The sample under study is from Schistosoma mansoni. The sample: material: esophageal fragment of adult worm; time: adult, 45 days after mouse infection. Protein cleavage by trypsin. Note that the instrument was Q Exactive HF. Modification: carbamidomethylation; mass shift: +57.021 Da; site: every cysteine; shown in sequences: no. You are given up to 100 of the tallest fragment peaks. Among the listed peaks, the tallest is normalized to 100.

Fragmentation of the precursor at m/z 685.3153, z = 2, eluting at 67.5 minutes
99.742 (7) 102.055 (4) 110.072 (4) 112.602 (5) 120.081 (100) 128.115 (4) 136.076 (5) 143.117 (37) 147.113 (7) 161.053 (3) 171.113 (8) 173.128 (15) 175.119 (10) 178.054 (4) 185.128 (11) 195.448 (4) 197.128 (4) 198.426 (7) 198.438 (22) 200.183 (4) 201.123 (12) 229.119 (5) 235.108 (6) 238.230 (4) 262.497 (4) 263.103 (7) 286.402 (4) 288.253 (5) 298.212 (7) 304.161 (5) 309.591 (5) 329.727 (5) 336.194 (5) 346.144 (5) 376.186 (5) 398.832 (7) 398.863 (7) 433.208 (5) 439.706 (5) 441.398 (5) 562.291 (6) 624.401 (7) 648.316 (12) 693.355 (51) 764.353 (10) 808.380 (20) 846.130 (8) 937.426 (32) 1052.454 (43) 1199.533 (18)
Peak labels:
120.081	immonium F
693.355	y5
1052.454	y8
143.117	a2
937.426	b8
808.380	y6
1199.533	y9
175.119	y1
171.113	b2
263.103	internal FD
235.108	internal FD-CO
433.208	b4
376.186	internal IFD
304.161	y2
102.055	immonium E
Proposed sequence: GIFDEDFIEER (99%)
Mods: none
Chemical formula: C61H88N14O22
Calculated monoisotopic mass: 1368.6198 Da
Bonds covered: 8 of 10
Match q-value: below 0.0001
Protein match: Sorting nexin-3 (G4VLM8)
Organism: Schistosoma mansoni
Precursor neutral mass: 1368.616 Da
Residues whose order the peaks leave open: G1-I2, F7-I8